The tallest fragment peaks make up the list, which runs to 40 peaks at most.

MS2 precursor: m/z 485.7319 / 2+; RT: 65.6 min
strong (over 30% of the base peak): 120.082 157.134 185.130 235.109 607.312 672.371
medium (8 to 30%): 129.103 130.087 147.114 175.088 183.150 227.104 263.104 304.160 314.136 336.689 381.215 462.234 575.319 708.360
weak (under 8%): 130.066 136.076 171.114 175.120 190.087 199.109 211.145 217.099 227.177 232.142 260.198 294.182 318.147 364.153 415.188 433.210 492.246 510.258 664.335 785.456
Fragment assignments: a2 = 235.109, immonium F = 120.082, y5 = 607.312, b2 = 263.104, y1 = 147.114, y3 = 381.215, y6 = 708.360, y1-H2O = 129.103, y5^2 = 304.160, y1-NH3 = 130.087, int. PES = 314.136, int. PE = 227.104, y4 = 510.258, y2 = 294.182, int. TP = 199.109, y4-H2O = 492.246, b3 = 364.153, int. TP-CO = 171.114
Peptide candidates: {"DFTPESFK": "99%"}
Bond coverage: 6 of 7 | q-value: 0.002 | Order not fixed by the main ion series: D1-F2
Likely interfering peptide: AILPITEGR [z=2] - y1 = 175.120, b2 = 185.130, y2 = 232.142, y4 = 462.234, y5 = 575.319, y6 = 672.371, y7 = 785.456

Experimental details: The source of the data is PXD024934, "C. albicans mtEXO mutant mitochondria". Sample organism: Candida albicans. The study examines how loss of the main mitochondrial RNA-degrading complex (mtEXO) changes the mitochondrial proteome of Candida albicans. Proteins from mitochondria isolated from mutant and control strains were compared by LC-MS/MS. Recorded for this sample: material: isolated mitochondria; extract: FASP trypsin digest. Protein digestion was performed with trypsin. Instrument: LTQ Orbitrap Elite, HCD.